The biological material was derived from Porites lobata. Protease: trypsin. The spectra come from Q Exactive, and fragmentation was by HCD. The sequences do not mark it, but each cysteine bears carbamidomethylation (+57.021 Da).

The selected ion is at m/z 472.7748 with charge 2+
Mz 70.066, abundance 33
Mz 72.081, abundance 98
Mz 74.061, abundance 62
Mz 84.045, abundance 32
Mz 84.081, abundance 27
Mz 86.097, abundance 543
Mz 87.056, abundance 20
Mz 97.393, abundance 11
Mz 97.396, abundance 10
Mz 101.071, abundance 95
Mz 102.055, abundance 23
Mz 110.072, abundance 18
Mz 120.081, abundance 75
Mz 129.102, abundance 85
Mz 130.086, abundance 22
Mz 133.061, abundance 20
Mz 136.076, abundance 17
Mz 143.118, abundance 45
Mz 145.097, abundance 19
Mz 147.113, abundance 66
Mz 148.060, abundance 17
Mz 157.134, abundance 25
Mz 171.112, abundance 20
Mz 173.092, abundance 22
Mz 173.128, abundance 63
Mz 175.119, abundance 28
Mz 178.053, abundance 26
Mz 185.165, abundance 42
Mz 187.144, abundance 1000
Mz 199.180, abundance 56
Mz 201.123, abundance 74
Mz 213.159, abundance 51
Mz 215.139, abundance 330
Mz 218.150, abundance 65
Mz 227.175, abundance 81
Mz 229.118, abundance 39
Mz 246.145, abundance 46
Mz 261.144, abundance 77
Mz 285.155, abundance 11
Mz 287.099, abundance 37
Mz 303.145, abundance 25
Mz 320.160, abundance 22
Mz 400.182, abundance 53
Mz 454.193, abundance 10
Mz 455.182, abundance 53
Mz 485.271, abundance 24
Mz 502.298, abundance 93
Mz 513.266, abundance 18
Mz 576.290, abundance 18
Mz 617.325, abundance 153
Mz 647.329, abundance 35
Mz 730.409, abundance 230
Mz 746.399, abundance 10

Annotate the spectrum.
* 74.06 = a1+
* 84.08 = immonium K-NH3
* 86.10 = immonium L/I
* 87.06 = immonium N
* 129.10 = y1-H2O+
* 130.09 = y1-NH3+
* 147.11 = y1+
* 187.14 = a2+
* 199.18 = internal LI-CO
* 201.12 = y2-NH3+
* 215.14 = b2+
* 218.15 = y2+
* 227.18 = internal LI
* 229.12 = internal ID
* 285.16 = internal GNI
* 287.10 = internal DGN
* 400.18 = internal IDGN
* 485.27 = y5-NH3+
* 502.30 = y5+
* 617.33 = y6+
* 730.41 = y7+

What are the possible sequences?
TLIDGNIAK
Probability: 0.99

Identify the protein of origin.
serine--tRNA ligase (PLOB_00046572, A0ABN8PTH4), residues 139 to 147.

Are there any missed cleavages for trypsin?
Missed cleavages: none.